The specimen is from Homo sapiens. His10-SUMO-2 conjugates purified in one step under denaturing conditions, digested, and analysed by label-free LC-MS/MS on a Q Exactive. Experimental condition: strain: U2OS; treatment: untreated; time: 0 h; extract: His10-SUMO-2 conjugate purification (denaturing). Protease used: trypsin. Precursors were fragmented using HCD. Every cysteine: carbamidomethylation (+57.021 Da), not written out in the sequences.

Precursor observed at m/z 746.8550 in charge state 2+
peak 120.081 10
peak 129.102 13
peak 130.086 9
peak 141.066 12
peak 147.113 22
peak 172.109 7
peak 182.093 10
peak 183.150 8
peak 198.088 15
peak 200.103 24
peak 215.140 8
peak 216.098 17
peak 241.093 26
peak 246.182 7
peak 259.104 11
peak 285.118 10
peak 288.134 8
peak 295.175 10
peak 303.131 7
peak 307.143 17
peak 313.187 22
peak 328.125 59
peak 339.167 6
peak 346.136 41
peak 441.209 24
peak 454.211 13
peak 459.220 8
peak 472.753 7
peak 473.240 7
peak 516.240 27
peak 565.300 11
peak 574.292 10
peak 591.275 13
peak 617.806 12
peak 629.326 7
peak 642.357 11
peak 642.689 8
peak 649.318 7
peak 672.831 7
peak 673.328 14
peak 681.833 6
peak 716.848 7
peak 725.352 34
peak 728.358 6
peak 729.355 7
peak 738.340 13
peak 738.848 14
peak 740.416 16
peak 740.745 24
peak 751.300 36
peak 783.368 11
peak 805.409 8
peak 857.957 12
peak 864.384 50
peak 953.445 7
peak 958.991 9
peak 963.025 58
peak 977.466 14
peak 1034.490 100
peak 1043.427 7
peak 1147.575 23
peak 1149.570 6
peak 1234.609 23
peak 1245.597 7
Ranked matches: {"(+43.01)-SQSLGIICHFCK": "confident"}
Modifications: carbamylation on the N-terminus
Precursor error: -0.5 ppm
Bond coverage: 11 of 11
Protein's organism: Homo sapiens
Order taken from the database: none
Interpreted peaks:
1034.490 y8
328.125 b3-H2O
864.384 y6
346.136 b3
751.300 y5
516.240 b5
241.093 b2-H2O
441.209 b4-H2O
1147.575 y9
1234.609 y10
147.113 y1
216.098 int. QS
307.143 y2
198.088 int. QS-H2O
977.466 y7
673.328 y11-NH3++
738.848 p-NH3++ isotope
738.340 p-NH3++
591.275 y4
129.102 y1-H2O
454.211 y3
617.806 y10++
259.104 b2
120.081 immonium F
574.292 y9++
130.086 y1-NH3
459.220 b4
629.326 b6
672.831 y11-H2O++
681.833 y11++